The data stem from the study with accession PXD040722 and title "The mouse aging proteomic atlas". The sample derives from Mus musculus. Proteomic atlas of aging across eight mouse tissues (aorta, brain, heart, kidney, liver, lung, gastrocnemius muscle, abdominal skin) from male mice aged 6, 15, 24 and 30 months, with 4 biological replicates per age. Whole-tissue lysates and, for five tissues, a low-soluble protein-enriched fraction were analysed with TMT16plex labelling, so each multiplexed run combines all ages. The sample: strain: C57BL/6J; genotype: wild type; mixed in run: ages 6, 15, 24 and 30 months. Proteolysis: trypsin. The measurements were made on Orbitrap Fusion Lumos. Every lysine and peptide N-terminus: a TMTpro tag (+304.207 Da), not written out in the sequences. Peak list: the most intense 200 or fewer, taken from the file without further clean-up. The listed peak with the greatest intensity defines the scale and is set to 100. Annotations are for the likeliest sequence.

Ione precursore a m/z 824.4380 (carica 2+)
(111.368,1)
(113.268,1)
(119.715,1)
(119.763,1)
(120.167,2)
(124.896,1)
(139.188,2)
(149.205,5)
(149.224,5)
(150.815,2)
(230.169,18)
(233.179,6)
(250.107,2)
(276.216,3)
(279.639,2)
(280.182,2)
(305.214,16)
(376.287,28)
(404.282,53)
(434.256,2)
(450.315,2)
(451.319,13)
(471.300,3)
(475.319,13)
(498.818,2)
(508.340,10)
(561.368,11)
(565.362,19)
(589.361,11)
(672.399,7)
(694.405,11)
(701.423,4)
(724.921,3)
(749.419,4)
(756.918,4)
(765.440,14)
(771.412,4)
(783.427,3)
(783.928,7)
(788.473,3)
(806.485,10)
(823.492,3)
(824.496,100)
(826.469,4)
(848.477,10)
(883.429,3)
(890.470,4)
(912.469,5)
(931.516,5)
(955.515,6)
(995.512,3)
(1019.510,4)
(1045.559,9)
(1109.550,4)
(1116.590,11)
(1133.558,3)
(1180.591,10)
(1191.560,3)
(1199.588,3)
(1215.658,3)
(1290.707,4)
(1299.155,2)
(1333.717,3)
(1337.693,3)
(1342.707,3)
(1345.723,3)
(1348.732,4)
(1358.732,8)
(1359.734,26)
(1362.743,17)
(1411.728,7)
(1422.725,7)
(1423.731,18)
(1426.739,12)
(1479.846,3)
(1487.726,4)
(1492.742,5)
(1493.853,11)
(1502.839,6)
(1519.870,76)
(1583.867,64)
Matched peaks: y1 +K = 451.319, y2 +G = 508.340, y3 +G = 565.362, y4 +E = 694.405, y5 +A = 765.440, y6 +M[+15.9949] = 912.469, b1 +V = 404.282, b2 +A = 475.319, b3 +N = 589.361, b5 +M[+15.9949]M[+15.9949] = 883.429, y6-CH4SO = 848.477, y7-CH4SO = 995.512, y8-CH4SO = 1109.550, y9-CH4SO = 1180.591, b4-CH4SO = 672.399, b6-CH4SO = 890.470, b7-CH4SO = 1019.510, b9-CH4SO = 1133.558, a1 = 376.287, a3 = 561.368, cleaved tag = 305.214
Suggested sequence: VANM[+15.9949]M[+15.9949]AEGGK
How sure: 0.99
PTMs: oxidation on M4 and oxidation on M5
Formula: C56[13C]14H120N14[15N]4O22S2
Error: -0.2 ppm
Share of listed intensity explained: 32%
Protein match: Phospholipase B-like 1 (Plbd1, Q8VCI0)
Order not shown by the fragments: none